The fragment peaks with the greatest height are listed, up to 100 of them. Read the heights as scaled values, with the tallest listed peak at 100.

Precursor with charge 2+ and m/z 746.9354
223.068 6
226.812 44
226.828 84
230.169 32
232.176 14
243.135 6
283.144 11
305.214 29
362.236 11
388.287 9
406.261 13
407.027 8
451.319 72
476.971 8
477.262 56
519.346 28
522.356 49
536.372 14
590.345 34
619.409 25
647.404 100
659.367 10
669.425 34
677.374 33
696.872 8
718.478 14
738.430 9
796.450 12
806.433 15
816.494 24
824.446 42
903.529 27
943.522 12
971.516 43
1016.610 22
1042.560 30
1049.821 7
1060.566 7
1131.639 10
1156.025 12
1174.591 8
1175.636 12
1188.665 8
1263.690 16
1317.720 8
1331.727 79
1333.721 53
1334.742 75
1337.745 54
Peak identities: y1 = 451.319, y2 = 522.356, y3 = 669.425, y4 = 816.494, y5 = 903.529, y6 = 1016.610, y7 = 1131.639, b1 = 362.236, b2 = 477.262, b3 = 590.345, b4 = 677.374, b5 = 824.446, b6 = 971.516, b7 = 1042.560, b4-H2O = 659.367, b5-H2O = 806.433, a5 = 796.450, a6 = 943.522, precursor-NH3++ = 738.430, cleaved tag = 305.214
Best candidate: [TMTpro]-GDLSFFAK[TMTpro]
Posterior probability: 99%
Could also be: none found
Mass error: -1.3 ppm
Explained intensity: 43%
Cleavages seen: 7 of 7
Precursor neutral mass: 1491.856 Da
Order not fixed by the main ion series: none

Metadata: Proteolysis was carried out with trypsin. The measurements were made on Orbitrap Fusion Lumos.